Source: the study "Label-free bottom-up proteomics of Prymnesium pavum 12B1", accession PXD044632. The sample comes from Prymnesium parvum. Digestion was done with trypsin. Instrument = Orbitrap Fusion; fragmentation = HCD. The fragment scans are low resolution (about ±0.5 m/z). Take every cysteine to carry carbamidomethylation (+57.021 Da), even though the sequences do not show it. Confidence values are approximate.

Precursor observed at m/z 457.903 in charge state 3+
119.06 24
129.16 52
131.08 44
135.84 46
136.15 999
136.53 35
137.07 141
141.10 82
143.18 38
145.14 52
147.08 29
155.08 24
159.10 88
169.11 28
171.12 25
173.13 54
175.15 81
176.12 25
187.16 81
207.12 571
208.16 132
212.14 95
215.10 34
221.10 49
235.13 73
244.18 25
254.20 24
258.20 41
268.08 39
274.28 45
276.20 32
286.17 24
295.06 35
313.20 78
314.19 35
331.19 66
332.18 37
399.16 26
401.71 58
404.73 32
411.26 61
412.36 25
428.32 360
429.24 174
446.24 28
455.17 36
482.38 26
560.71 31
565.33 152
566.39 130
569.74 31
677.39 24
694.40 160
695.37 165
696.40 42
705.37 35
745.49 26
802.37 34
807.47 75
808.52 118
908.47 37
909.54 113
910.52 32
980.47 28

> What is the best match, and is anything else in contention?
AYGTATIEHPGVR (confident)

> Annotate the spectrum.
y1+ = 175.15; y3+ = 331.19; y4+ = 428.32; y6+ = 694.40; y8+ = 908.47; b2+ = 235.13; y3-H2O+ = 313.20; y4-NH3+ = 411.26; y6-NH3+ = 677.39; a2+ = 207.12; y5+ or b6+ = 565.33; immonium Y = 136.15

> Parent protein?
sulfate adenylyltransferase (AB1Y20_018687, A0AB34JS56), residues 153 to 165.

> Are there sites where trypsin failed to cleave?
None were missed.

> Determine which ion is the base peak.
At m/z 136.15: immonium Y, corresponding to the immonium ion of tyrosine.